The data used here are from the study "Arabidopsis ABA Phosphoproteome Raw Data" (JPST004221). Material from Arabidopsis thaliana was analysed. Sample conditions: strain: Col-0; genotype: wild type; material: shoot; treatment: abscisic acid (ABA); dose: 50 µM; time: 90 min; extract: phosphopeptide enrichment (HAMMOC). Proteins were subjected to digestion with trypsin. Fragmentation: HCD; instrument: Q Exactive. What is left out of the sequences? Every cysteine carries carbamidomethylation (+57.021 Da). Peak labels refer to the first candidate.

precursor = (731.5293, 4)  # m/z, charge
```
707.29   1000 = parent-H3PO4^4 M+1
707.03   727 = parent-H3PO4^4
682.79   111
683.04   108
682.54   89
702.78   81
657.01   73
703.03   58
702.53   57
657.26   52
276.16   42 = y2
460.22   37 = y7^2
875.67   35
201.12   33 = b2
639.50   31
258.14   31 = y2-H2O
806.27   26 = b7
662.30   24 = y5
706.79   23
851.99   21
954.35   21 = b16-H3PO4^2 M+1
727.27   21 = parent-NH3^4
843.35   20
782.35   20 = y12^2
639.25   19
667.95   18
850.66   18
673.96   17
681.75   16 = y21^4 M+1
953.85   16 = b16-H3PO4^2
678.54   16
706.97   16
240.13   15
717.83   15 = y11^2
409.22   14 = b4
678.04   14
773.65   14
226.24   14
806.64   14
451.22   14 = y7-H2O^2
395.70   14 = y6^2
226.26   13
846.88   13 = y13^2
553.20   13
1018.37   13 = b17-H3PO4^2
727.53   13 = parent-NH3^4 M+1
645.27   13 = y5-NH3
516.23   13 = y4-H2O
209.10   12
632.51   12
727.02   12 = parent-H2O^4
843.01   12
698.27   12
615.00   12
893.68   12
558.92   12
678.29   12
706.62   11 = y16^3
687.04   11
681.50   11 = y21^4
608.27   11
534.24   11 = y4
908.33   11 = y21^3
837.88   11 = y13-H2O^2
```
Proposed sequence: SLAHS[Phospho]DDES[Phospho]EEEKEEEEKQEEEK, 95%
Backbone bonds with an ion: 11 of 22 | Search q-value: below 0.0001